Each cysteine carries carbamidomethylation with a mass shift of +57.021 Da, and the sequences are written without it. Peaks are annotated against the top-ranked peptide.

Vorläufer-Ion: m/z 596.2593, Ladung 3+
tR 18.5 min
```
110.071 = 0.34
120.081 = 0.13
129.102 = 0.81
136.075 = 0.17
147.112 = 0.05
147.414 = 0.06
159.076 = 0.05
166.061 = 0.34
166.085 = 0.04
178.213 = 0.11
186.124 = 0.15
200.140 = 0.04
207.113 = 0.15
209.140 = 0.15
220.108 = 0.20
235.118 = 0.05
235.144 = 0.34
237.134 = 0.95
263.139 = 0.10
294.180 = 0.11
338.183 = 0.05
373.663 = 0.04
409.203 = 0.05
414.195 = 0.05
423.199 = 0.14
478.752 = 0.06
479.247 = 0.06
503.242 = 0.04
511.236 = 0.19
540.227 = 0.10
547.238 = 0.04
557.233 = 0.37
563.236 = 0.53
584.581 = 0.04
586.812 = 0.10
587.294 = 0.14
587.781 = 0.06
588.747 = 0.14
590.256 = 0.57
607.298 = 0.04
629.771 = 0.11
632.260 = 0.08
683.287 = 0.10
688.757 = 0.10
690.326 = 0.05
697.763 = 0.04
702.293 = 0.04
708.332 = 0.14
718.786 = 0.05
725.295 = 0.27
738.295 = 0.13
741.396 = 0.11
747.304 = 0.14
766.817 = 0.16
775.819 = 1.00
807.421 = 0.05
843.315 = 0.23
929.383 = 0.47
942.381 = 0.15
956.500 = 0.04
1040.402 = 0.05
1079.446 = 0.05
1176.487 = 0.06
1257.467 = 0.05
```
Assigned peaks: {"166.085": "y1", "294.180": "y2", "511.236": "y4", "683.287": "y6", "843.315": "y7", "942.381": "y8", "1079.446": "y9", "540.227": "y9^2", "1176.487": "y10", "588.747": "y10^2", "632.260": "y11^2", "725.295": "y13^2", "775.819": "y14^2", "563.236": "y15^3", "237.134": "b2", "338.183": "b3", "708.332": "b7", "423.199": "b8^2", "718.786": "b13^2", "747.304": "b14^2", "766.817": "y14-H2O^2", "690.326": "b7-H2O", "414.195": "b8-H2O^2", "629.771": "b12-H2O^2", "738.295": "b14-H2O^2", "209.140": "a2", "590.256": "p-H2O^3", "159.076": "int(TG)", "186.124": "int(GK)", "235.118": "int(PH)", "110.071": "imm H", "120.081": "imm F"}
Best match: VHTGESPHVCGDCGKF (very high)
Modified residues: only the fixed ones
Explained intensity: 60%
Backbone bonds with an ion: 13 of 15
Neutral mass: 1785.756 Da
Termini: one end was not made by the enzyme
Stretches of unproven order: G4-E5, G11-D12

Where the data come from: For these measurements the instrument was Orbitrap Fusion ETD and fragmentation was done by HCD. The sample consists of synthetic peptides.